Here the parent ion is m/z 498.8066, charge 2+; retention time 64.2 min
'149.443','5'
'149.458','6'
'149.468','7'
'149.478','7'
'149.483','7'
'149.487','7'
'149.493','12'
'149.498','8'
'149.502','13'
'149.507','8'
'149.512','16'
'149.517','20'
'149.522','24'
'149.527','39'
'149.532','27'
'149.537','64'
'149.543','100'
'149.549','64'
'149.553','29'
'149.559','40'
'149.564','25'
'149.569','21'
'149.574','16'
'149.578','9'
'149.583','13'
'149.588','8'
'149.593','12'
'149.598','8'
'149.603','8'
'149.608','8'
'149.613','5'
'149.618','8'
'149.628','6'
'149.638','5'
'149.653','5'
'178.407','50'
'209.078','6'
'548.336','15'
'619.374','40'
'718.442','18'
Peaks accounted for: b3 548.336; b4 619.374; b5 718.442
Putative peptide: [TMTpro]-ATAAVIF
Estimated probability: 0.30

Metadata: Species: Homo sapiens. Recorded for this sample: strain: HCT116; material: cell lysate; extract: soluble fraction after 48-58 °C heat gradient; multiplexed treatments: water control, O-acetyl-ADP-ribose, ADP-ribose, nicotinamide, NAD, AMP (1 mM each). The protease used was trypsin. Instrument used: Orbitrap Fusion Lumos. Fragmentation used: HCD.